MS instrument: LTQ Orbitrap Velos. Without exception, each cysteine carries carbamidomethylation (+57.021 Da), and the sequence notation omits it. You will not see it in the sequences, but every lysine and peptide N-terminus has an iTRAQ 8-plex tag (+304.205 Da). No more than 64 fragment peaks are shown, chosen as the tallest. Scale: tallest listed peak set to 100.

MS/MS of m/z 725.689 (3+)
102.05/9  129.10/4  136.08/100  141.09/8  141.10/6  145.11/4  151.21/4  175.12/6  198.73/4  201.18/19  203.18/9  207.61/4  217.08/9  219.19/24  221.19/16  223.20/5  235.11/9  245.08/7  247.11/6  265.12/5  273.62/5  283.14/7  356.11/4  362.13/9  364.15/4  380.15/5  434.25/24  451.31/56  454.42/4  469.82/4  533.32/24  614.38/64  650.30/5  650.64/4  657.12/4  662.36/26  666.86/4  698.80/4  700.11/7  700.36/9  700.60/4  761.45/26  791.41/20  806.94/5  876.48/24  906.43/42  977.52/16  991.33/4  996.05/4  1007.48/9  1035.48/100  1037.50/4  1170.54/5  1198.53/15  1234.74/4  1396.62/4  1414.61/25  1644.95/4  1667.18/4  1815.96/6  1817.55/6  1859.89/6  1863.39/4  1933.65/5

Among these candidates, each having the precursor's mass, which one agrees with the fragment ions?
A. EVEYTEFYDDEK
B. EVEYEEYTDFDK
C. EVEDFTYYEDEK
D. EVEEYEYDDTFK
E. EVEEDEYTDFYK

E
The counts of b and y ions that match are 4 for A, 4 for B, 4 for C, 5 for D and 13 for E.

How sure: 99%
Assigned peaks: 102.05 [imm E], 136.08 [imm Y], 217.08 [internal TD], 245.08 [internal ED], 247.11 [internal YT-18], 265.12 [internal YT], 362.13 [internal YTD-18], 364.15 [internal TDF], 380.15 [internal YTD], 434.25 [b1], 451.31 [y1], 533.32 [b2], 614.38 [y2], 662.36 [b3], 761.45 [y3], 791.41 [b4], 876.48 [y4], 906.43 [b5], 977.52 [y5], 1007.48 [a6], 1035.48 [b6], 1170.54 [a7], 1198.53 [b7], 1414.61 [b9]